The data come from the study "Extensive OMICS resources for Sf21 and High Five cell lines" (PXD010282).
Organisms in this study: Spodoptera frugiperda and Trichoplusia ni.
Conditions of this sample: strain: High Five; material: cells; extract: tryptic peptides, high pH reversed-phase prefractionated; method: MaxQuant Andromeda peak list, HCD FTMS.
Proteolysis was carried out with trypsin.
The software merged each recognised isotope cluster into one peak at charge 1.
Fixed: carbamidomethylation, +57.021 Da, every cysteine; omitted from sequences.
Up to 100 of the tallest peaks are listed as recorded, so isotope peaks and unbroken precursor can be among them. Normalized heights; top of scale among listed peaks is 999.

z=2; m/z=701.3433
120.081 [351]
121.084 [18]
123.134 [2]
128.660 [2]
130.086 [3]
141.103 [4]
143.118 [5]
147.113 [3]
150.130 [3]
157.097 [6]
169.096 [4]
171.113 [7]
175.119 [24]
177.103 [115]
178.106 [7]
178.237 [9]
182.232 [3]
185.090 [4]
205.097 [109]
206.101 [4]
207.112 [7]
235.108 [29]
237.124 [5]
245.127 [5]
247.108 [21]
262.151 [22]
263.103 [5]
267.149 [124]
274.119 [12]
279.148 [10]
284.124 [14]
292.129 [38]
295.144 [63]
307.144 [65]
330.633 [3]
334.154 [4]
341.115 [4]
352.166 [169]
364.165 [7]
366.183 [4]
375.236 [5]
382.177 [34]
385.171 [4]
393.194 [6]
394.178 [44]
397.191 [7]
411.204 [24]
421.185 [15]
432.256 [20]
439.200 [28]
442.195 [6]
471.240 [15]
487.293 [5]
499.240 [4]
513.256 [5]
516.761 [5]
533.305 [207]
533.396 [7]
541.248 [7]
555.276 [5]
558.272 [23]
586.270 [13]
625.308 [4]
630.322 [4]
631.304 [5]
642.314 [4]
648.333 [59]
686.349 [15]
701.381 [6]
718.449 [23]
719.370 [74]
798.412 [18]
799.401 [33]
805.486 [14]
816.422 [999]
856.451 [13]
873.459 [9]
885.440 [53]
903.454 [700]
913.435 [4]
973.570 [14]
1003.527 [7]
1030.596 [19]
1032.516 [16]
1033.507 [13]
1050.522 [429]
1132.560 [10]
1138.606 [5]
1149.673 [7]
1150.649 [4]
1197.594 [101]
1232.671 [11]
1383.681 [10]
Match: GFFFSPADTGISR (secure)
Modifications: none
Molecular formula: C65H92N16O19
Calculated monoisotopic mass: 1400.6725 Da
Precursor error: -0.3 ppm
Bond coverage: 11 of 12
Taxon: Trichoplusia ni
Precursor neutral mass: 1400.672 Da
Peak assignments:
- 816.422: y8
- 903.454: y9
- 1050.522: y10
- 120.081: imm F
- 533.305: y5
- 352.166: b3
- 267.149: int(FF-CO)
- 177.103: a2
- 205.097: b2
- 1197.594: y11
- 719.370: y7
- 295.144: int(FF)
- 648.333: y6
- 885.440: y9-H2O
- 382.177: int(FFS)
- 799.401: y8-NH3
- 235.108: int(FS)
- 175.119: y1
- 558.272: a5
- 262.151: y2
- 432.256: y4
- 121.084: imm F 13C
- 798.412: y8-H2O
- 1032.516: y10-H2O
- 471.240: a4
- 284.124: int(PAD)
- 586.270: b5
- 364.165: int(FFS-H2O)
- 178.106: a2 13C
- 171.113: int(GI)
- 207.112: int(FS-CO)
- 442.195: int(PADTG)
- 631.304: y6-NH3
- 143.118: int(GI-CO)
- 245.127: y2-NH3
- 555.276: int(PADTGI)
- 375.236: y3
- 516.761: y10-H2O++
- 206.101: b2 13C
- 385.171: int(PADT)
- 499.240: b4
- 334.154: b3-H2O
- 169.096: int(PA)
- 630.322: y6-H2O
- 141.103: int(PA-CO)